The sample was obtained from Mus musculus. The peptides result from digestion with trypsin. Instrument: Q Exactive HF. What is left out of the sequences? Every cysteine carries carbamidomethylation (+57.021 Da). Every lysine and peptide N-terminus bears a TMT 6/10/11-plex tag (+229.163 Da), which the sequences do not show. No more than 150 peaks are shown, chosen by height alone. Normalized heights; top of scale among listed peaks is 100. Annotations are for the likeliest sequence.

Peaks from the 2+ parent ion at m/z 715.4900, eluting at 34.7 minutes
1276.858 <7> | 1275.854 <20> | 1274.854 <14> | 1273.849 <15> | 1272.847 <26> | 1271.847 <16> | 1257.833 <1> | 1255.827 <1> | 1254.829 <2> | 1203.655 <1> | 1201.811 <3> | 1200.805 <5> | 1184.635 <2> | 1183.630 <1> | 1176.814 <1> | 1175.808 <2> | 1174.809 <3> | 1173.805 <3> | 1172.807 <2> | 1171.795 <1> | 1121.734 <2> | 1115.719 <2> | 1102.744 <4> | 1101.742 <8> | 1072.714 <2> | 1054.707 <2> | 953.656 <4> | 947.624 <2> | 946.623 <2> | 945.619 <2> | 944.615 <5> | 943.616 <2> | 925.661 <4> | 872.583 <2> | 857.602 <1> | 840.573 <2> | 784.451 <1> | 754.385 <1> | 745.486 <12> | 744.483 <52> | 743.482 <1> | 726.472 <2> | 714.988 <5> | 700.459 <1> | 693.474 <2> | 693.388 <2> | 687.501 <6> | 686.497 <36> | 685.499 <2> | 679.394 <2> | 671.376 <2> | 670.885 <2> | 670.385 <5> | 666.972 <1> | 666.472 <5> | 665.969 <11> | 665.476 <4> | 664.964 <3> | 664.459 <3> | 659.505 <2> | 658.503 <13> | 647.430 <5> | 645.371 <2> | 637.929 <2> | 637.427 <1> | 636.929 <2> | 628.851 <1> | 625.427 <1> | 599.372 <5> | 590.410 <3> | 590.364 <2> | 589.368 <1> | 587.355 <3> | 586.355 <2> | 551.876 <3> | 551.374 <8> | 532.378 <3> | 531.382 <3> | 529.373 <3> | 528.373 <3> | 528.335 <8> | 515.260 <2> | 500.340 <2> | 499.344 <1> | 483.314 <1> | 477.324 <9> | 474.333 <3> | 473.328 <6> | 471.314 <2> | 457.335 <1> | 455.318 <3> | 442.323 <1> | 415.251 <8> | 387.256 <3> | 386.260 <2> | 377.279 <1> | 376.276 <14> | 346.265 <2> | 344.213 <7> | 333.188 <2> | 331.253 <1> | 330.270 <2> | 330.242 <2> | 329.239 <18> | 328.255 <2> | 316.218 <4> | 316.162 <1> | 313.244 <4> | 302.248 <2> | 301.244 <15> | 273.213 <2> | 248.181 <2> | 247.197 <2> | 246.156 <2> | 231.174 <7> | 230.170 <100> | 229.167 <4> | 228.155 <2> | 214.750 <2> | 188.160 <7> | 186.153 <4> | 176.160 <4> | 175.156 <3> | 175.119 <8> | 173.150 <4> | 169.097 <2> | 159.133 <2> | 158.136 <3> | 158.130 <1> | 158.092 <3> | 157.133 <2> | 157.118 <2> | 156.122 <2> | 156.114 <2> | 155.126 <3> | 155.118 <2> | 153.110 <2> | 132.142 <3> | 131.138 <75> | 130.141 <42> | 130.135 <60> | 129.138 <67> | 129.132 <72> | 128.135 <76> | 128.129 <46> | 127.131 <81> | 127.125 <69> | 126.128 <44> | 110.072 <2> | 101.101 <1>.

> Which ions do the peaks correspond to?
376.276 is y1, 477.324 is y2, 590.410 is y3, 647.430 is y4, 744.483 is y5, 1101.742 is y6, 551.374 is y6++, 329.239 is b1, 686.497 is b2, 840.573 is b4, 953.656 is b5, 1054.707 is b6, 726.472 is y5-H2O, 301.244 is a1, 658.503 is a2, 925.661 is a5, 625.427 is int(KPGL), 230.170 is intact tag, 126.128 is reporter ion, 127.125 is reporter ion, 127.131 is reporter ion, 128.129 is reporter ion, 128.135 is reporter ion, 129.132 is reporter ion, 129.138 is reporter ion, 130.135 is reporter ion, 130.141 is reporter ion, 131.138 is reporter ion, 132.142 is reporter ion isotope, 231.174 is intact tag isotope, 302.248 is a1 isotope, 330.242 is b1 isotope, 377.279 is y1 isotope, 551.876 is y6++ isotope, 659.505 is a2 isotope, 687.501 is b2 isotope, 745.486 is y5 isotope, 1102.744 is y6 isotope

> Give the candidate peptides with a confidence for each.
#1 VKPGLTK [99%]

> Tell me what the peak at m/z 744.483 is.
At m/z 744.483: y5, corresponding to the last 5 residues (PGLTK), charge 1+.

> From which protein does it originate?
Protein cordon-bleu (Cobl, Q5NBX1), residues 143 to 149.

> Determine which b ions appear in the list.
b1, b2, b4, b5 and b6.

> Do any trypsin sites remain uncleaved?
The peptide contains none.